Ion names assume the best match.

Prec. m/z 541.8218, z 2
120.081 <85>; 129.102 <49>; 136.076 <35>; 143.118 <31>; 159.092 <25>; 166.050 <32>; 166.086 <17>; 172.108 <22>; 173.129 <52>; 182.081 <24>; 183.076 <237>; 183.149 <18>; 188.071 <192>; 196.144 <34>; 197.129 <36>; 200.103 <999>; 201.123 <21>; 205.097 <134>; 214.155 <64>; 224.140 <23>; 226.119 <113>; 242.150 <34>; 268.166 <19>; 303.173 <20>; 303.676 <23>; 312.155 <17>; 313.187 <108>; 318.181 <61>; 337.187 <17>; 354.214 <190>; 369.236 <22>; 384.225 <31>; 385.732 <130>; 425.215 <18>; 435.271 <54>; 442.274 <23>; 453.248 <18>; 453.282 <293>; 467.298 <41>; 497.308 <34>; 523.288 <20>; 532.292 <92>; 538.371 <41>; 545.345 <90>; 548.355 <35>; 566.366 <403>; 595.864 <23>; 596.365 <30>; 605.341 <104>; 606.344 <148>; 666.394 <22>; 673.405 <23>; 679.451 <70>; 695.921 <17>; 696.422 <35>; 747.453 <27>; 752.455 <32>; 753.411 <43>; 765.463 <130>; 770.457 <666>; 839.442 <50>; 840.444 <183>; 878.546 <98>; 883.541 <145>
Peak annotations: y1 +W (205.097) | y2 +L (318.181) | y4 +KV (545.345) | y5 +Q (673.405) | y6 +P (770.457) | y6++ (385.732) | y7 +I (883.541) | y7++ (442.274) | b2 +AQ (200.103) | b3 +I (313.187) | b6 +PQK (666.394) | b7 +V (765.463) | b8 +L (878.546) | b2-NH3 (183.076) | b7-H2O (747.453) | a2 (172.108) | internal QI-CO (214.155) | internal PQ (226.119) | internal QI (242.150) | internal PQK (354.214) | internal PQKV (453.282) | internal IPQK (467.298) | internal PQKVL (566.366) | immonium W (159.092)
Possible sequences:
#1 AQIPQKVLW (very high, 99%)
Mods: none | Elemental formula: C52H83N13O12 | Theoretical neutral mass: 1081.6284 Da | Error: +0.6 ppm | Matched intensity: 69% | Backbone bonds with an ion: 7 of 8 | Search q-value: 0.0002

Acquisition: The sample analysed here came from Homo sapiens. The experiment did not involve protease digestion of the sample. The fragmentation method was HCD, and the measurements were made on Orbitrap Fusion Lumos.